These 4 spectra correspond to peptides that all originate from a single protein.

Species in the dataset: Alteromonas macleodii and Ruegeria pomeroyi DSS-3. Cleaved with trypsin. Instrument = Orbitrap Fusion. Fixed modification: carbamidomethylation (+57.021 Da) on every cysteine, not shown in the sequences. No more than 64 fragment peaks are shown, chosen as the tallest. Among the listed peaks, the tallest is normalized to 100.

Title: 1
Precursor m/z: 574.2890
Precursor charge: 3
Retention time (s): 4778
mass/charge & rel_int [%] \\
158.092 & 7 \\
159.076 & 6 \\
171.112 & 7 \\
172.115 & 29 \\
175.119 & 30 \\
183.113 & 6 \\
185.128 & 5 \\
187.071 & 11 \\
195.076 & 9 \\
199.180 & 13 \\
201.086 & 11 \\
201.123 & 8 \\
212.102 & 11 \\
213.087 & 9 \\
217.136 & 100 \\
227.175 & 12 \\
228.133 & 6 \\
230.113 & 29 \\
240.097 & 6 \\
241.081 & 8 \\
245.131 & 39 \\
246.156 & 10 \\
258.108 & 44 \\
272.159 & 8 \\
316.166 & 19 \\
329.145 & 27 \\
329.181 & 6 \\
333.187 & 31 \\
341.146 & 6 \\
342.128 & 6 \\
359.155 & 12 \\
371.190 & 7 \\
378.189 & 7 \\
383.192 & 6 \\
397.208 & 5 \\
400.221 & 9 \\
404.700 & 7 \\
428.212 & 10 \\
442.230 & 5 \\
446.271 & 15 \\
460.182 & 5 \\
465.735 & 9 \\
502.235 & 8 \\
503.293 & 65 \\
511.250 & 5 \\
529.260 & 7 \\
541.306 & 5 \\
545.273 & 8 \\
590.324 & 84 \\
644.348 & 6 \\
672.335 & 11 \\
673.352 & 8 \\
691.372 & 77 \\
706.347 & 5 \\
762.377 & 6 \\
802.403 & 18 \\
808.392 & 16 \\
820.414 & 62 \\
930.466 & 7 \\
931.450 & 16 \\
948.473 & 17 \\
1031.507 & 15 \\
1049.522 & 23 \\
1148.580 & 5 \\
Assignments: 175.119 is y1, 246.156 is y2, 333.187 is y3, 446.271 is y4, 503.293 is y5, 590.324 is y6, 691.372 is y7, 820.414 is y8, 948.473 is y9, 1049.522 is y10, 1148.580 is y11, 245.131 is b2, 316.166 is b3, 502.235 is b5, 672.335 is b7, 158.092 is y1-NH3, 802.403 is y8-H2O, 930.466 is y9-H2O, 931.450 is y9-NH3, 465.735 is y9-H2O++, 1031.507 is y10-H2O, 217.136 is a2, 159.076 is internal-SA, 171.112 is internal-AV, 183.113 is internal-VT-H2O, 185.128 is internal-LA, 187.071 is internal-GE, 201.086 is internal-EA, 201.123 is internal-VT, 212.102 is internal-TQ-H2O, 230.113 is internal-TQ, 240.097 is internal-QE-H2O, 258.108 is internal-QE, 272.159 is internal-AVT, 329.145 is internal-AGEA, 329.181 is internal-VTQ, 341.146 is internal-TQE-H2O, 359.155 is internal-TQE, 371.190 is internal-LAGE, 400.221 is internal-AVTQ
ID: MLAGEAVTQETSGLSAR
Confidence: 99%

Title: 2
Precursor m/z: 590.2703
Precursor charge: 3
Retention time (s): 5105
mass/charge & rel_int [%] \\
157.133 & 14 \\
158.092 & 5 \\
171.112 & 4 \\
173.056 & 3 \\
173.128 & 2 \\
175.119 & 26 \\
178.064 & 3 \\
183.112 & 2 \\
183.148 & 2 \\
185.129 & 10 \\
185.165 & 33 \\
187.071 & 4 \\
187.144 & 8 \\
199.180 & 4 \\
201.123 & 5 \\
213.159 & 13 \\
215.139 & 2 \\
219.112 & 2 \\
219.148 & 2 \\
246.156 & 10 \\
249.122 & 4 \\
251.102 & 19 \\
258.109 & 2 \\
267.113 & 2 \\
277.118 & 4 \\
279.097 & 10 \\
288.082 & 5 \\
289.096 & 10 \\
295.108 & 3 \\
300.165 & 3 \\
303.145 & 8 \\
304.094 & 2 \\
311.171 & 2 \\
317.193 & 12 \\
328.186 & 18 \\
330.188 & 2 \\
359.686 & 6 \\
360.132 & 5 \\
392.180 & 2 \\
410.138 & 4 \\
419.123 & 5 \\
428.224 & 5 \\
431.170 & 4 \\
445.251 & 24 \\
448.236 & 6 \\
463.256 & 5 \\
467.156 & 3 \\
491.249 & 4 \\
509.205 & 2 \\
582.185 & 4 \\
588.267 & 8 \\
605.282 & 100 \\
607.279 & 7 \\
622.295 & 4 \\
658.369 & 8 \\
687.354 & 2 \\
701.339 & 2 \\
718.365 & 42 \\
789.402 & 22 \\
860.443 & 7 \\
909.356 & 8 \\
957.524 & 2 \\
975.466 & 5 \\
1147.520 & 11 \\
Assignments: 175.119 is y1, 246.156 is y2, 317.193 is y3, 445.251 is y4, 605.282 is y5, 303.145 is y5++, 718.365 is y6, 359.686 is y6++, 789.402 is y7, 860.443 is y8, 975.466 is y9, 1147.520 is y11, 213.159 is b2, 328.186 is b3, 491.249 is b4, 622.295 is b5, 909.356 is b8, 158.092 is y1-NH3, 300.165 is y3-NH3, 428.224 is y4-NH3, 701.339 is y6-NH3, 185.165 is a2, 463.256 is a4, 157.133 is internal-AI-CO, 173.056 is internal-GD, 185.129 is internal-AI, 187.071 is internal-DA, 251.102 is internal-DY-CO, 258.109 is internal-DAA, 267.113 is internal-YM-CO, 279.097 is internal-DY, 288.082 is internal-GDD, 289.096 is internal-CQ, 295.108 is internal-YM, 304.094 is internal-MGD, 360.132 is internal-CQA, 392.180 is internal-IDY, 410.138 is internal-DYM, 419.123 is internal-MGDD, 431.170 is internal-CQAA, 467.156 is internal-DYMG
ID: VIDYMGDDAAICQAAR
Confidence: 99%

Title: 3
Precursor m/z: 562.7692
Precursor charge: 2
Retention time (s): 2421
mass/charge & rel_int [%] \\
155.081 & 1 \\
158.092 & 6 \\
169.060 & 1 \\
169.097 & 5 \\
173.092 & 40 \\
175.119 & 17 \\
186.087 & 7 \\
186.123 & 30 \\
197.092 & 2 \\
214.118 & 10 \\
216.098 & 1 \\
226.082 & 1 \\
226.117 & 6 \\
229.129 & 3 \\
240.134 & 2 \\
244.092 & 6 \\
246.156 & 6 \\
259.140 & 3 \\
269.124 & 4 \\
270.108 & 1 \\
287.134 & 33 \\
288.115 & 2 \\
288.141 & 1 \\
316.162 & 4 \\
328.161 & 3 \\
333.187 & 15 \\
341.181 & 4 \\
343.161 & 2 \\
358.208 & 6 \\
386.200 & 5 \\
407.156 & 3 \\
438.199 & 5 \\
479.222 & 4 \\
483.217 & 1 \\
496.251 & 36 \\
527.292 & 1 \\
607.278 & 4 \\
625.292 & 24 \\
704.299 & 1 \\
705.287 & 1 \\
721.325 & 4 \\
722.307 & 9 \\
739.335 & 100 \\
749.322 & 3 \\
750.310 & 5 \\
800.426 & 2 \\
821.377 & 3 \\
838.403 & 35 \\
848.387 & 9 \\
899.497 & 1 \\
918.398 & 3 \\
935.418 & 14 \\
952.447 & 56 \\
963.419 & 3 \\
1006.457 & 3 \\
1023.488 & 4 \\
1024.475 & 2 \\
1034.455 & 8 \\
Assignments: 175.119 is y1, 246.156 is y2, 333.187 is y3, 496.251 is y4, 625.292 is y5, 739.335 is y6, 838.403 is y7, 952.447 is y8, 1023.488 is y9, 173.092 is b2, 287.134 is b3, 386.200 is b4, 158.092 is y1-NH3, 229.129 is y2-NH3, 316.162 is y3-NH3, 479.222 is y4-NH3, 607.278 is y5-H2O, 721.325 is y6-H2O, 722.307 is y6-NH3, 821.377 is y7-NH3, 935.418 is y8-NH3, 1006.457 is y9-NH3, 155.081 is b2-H2O, 269.124 is b3-H2O, 270.108 is b3-NH3, 483.217 is b5-NH3, 259.140 is a3, 358.208 is a4, 186.087 is internal-AN, 186.123 is internal-NV-CO, 214.118 is internal-NV, 216.098 is internal-NE-CO, 226.082 is internal-NE-H2O, 244.092 is internal-NE, 328.161 is internal-NVN, 343.161 is internal-VNE, 407.156 is internal-NEY
ID: TANVNEYSAR
Confidence: 99%

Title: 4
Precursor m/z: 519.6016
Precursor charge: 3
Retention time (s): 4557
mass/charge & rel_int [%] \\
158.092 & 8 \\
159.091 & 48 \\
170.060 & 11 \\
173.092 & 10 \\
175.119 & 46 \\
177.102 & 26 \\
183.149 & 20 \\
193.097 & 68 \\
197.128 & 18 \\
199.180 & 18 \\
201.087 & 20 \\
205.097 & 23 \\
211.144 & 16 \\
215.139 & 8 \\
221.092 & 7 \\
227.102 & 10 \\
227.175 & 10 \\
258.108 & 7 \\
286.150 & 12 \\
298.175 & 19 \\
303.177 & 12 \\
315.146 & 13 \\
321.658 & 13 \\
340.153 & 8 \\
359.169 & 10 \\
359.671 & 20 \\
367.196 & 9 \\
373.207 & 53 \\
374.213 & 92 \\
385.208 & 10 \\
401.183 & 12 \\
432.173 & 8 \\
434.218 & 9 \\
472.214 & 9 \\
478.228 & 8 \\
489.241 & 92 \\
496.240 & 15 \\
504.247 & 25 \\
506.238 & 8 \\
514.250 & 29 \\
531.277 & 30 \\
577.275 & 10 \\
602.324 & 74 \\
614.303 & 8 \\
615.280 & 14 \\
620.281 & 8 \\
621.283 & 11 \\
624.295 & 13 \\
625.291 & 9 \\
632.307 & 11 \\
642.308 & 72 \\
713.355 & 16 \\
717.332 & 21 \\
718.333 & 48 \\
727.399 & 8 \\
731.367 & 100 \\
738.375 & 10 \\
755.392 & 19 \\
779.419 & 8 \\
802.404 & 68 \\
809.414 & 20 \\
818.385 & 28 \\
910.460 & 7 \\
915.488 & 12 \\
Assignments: 175.119 is y1, 303.177 is y2, 374.213 is y3, 489.241 is y4, 602.324 is y5, 731.367 is y6, 802.404 is y7, 915.488 is y8, 211.144 is b2, 298.175 is b3, 385.208 is b4, 514.250 is b5, 642.308 is b6, 755.392 is b7, 158.092 is y1-NH3, 286.150 is y2-NH3, 472.214 is y4-NH3, 713.355 is y6-H2O, 367.196 is b4-H2O, 496.240 is b5-H2O, 624.295 is b6-H2O, 183.149 is a2, 727.399 is a7, 173.092 is internal-AE-CO, 201.087 is internal-AE, 258.108 is internal-EQ, 432.173 is internal-SSEQ
ID: PLSSEQLAEIDAQR
Confidence: 99%

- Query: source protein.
  Flavin-dependent thymidylate synthase (thyX, Q5LTY7, Ruegeria pomeroyi).

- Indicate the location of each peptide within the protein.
  PLSSEQLAEIDAQR (2-15), VIDYMGDDAAICQAAR (47-62), TANVNEYSAR (115-124), MLAGEAVTQETSGLSAR (275-291).

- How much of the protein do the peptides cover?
  In residues: 57 of 302, or 19%.